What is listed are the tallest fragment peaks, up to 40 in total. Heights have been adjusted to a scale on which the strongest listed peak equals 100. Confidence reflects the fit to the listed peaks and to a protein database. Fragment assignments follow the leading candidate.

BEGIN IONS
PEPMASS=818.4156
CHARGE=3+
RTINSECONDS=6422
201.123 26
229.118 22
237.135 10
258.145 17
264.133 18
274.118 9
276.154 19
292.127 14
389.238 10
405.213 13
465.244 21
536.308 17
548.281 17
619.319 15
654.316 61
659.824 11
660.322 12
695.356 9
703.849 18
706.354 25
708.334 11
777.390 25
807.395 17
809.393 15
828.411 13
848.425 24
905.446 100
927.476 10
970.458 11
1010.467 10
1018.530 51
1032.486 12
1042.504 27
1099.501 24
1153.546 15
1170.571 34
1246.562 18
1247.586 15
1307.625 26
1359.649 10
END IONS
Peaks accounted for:
* 548.281 = y5
* 619.319 = y6
* 706.354 = y7
* 777.390 = y8
* 848.425 = y9
* 905.446 = y10
* 1018.530 = y11
* 292.127 = b2
* 405.213 = b3
* 274.118 = b2-H2O
* 659.824 = b11-H2O++
* 660.322 = b11-NH3++
* 264.133 = a2
* 201.123 = int TV
Proposed peptides:
1. QYIQSDKVSWTVIGAASAGWASK (0.90)
Modified residues: none
Chemical formula: C111H169N29O34
Intensity explained: 43%
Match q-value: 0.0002
Source protein: Aminopeptidase (BATR1942_04990, A0ABM5LW09)

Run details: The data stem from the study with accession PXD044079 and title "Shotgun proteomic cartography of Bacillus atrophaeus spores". Sampled organism(s): Bacillus atrophaeus ATCC 9372. The sample: strain: ATCC 9372; material: spores; extract: SDS-PAGE single band, trypsin digest. enzyme=trypsin. Data acquired on Q Exactive HF.